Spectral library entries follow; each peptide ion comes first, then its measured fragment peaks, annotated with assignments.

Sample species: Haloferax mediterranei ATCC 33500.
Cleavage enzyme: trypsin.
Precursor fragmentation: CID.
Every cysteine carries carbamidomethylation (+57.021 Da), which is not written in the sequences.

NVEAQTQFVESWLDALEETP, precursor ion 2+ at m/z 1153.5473
1456.375 (14)
1402.633 (16) b12-17
1268.514 (14)
1234.550 (17)
1178.823 (15)
1146.551 (19) b10
1138.275 (17)
1135.704 (19)
1129.513 (15) b10-17
1127.513 (13)
1115.241 (19)
1017.508 (48) b9
1000.480 (18) b9-17
999.474 (17) b9-18
990.450 (19)
918.433 (31) b8
917.426 (14)
872.410 (17)
859.895 (18)
824.377 (34)
815.400 (26)
786.192 (13)
771.359 (26) b7
754.351 (14) b7-17
702.308 (35)
659.279 (26)
644.299 (17)
643.311 (16) b6
631.290 (14)
631.034 (14)
626.274 (20) b6-17
615.251 (14)
608.779 (21)
605.770 (16)
597.300 (15)
577.253 (15)
574.263 (16)
558.243 (33)
542.264 (26) b5
526.255 (14)
525.230 (14) b5-17
520.236 (15)
508.217 (14)
414.197 (39) b4
372.176 (37) int LEE
360.141 (44) int EET
346.162 (17) y3
343.168 (21)
342.120 (26)
332.154 (26)
314.132 (15)
243.135 (25) int LE
230.108 (27)
218.117 (14)
217.118 (100) y2
214.118 (14) b2
213.084 (20)
199.104 (13) y2-18
186.121 (30) a2
157.135 (17)
147.075 (14)
117.071 (22)
116.070 (84) y1
86.094 (69) imm L/I
Estimated probability: 99%